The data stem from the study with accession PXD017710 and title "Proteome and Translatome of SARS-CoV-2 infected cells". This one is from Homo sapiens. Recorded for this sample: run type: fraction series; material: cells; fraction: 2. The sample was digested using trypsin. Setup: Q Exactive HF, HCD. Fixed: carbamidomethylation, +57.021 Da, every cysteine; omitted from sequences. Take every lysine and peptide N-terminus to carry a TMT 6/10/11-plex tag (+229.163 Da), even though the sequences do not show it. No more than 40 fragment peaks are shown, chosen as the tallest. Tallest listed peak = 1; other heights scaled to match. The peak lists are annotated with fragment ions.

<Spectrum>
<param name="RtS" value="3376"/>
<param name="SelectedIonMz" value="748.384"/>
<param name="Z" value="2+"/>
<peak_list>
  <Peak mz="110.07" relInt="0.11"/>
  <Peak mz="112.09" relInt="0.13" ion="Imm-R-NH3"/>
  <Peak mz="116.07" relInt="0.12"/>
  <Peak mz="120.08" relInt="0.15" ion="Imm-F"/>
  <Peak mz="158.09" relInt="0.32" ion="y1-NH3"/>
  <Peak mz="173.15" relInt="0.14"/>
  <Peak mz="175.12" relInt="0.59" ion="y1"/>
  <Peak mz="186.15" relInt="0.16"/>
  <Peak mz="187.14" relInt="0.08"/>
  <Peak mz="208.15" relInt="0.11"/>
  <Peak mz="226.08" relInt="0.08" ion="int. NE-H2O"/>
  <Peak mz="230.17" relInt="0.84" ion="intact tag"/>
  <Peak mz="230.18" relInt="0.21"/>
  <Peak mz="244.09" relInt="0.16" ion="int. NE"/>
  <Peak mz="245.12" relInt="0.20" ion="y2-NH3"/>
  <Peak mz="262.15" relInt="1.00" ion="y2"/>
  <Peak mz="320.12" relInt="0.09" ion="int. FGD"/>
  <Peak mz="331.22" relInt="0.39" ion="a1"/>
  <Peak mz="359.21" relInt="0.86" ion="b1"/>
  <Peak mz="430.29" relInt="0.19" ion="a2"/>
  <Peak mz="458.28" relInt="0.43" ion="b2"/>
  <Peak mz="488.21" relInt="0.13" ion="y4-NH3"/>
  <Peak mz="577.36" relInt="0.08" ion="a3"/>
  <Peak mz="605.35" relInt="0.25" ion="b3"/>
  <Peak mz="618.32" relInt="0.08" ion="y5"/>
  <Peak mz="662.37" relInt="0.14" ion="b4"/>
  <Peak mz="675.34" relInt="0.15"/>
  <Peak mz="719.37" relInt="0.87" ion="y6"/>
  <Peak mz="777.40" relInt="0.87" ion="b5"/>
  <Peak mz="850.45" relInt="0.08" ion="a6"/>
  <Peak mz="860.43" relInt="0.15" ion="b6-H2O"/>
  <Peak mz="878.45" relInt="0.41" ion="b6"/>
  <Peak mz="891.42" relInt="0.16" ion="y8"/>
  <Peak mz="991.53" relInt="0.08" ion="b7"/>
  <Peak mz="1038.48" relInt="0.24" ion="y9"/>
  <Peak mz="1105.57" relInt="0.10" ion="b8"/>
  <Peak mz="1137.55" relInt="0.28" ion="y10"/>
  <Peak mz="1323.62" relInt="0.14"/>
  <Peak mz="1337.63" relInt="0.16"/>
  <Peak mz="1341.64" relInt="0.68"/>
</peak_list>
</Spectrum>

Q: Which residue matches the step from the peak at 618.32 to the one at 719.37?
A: The interval measures 101.05 and matches threonine (T), residue mass 101.05.

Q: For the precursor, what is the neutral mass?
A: (m/z − 1.00728) × 2 = 1494.753 Da.

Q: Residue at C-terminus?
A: R (arginine).

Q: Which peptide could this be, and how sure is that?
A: EVFGDTLNESR, almost certain, 99%